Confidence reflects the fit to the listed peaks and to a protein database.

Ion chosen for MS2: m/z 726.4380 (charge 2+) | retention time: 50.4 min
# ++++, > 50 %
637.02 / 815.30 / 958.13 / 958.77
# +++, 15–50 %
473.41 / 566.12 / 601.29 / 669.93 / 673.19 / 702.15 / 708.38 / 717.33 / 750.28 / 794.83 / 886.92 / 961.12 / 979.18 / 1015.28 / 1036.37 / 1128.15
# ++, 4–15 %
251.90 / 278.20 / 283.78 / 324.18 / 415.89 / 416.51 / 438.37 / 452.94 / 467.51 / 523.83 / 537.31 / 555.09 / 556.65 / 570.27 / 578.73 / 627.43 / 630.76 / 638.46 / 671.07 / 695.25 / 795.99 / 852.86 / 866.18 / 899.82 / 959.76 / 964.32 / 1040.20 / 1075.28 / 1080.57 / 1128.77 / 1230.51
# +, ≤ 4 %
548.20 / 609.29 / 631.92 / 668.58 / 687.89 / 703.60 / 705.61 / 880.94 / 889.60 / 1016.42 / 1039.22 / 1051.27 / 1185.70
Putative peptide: LPLIEAITQGQLR (99%)
Calculated mass: 1450.8508 Da; Share of listed intensity explained: 48%; Source protein: Large ribosomal subunit protein bL19 (rplS, A0A2T5IAE0); Location: 4-16; Organism: Trichococcus patagoniensis; Measured neutral mass: 1450.861 Da; Termini: one end was not made by the enzyme; Order taken from the database: P2-L3, Q11-R13
Peak identities: y7 (815.30) | b6 (637.02) | y9 (1015.28) | y4 (473.41) | y6 (702.15) | b7 (750.28) | y12²⁺ (669.93) | b9 (979.18) | b5 (566.12) | precursor-H2O²⁺ (717.33) | b10 (1036.37) | y10 (1128.15) | y5 (601.29) | b3 (324.18) | y3 (415.89) | b5-H2O (548.20) | y9 iso1 (1016.42)

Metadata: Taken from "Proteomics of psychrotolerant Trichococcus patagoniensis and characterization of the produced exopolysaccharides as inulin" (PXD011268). Source species: Trichococcus patagoniensis. Sample details: strain: DSM 18806T; material: cells; treatment: growth at 0 °C; extract: French press lysate, in-gel tryptic digest; fraction: gel slice d. The protease here was trypsin. Instrument: LTQ Orbitrap; fragmentation: CID. Low-resolution MS/MS; allow 0.5 m/z on fragment masses.